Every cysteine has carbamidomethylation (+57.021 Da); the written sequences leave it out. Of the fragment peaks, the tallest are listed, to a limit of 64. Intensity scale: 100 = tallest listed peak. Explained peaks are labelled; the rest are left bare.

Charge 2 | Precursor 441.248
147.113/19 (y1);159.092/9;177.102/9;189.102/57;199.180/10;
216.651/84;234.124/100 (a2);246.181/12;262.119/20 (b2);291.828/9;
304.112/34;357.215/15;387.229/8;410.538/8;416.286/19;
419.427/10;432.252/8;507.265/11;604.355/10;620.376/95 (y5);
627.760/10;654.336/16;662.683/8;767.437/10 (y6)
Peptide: NFVQVFK, good, 85%; something else, speculative, 15%
Molecular formula: C43H64N10O10 | Calculated monoisotopic mass: 880.4807 Da | Matched intensity: 41%

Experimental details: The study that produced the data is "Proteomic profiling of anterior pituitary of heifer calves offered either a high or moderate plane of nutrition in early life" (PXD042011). The sample was sourced from Bos taurus. Experimental condition: material: anterior pituitary; time: 21 weeks of age. The enzyme used for digestion was trypsin. MS instrument: Q Exactive HF | fragmentation: HCD.